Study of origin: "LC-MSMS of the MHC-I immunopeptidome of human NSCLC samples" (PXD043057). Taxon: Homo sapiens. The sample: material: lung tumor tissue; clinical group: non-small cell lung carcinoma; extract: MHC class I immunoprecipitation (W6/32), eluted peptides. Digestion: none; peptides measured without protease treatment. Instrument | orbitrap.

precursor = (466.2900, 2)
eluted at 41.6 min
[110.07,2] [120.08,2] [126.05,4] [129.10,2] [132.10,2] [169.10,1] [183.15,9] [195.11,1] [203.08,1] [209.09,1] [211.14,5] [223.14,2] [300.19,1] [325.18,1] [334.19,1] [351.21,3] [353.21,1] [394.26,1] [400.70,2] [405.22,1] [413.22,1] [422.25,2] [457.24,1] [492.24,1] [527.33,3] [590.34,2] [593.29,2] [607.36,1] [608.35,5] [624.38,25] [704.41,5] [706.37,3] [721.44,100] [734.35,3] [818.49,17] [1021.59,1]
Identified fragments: 132.10 y1; 169.10 internal AP; 183.15 a2; 195.11 internal PP; 211.14 b2; 300.19 y3; 351.21 internal PPR; 422.25 internal PPRA; 527.33 y5; 590.34 internal PPRAPA; 607.36 y6-17; 624.38 y6; 704.41 y7-17; 721.44 y7; 818.49 y8
Possible sequences:
- LPPPRAPAL: 99%
Chemical formula: C44H74N12O10 | Monoisotopic mass: 930.5651 Da | Bond coverage: 6 of 8 | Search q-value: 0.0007 | Species: Homo sapiens | Measured neutral mass: 930.565 Da | Stretches of unproven order: R5-A6, P7-A8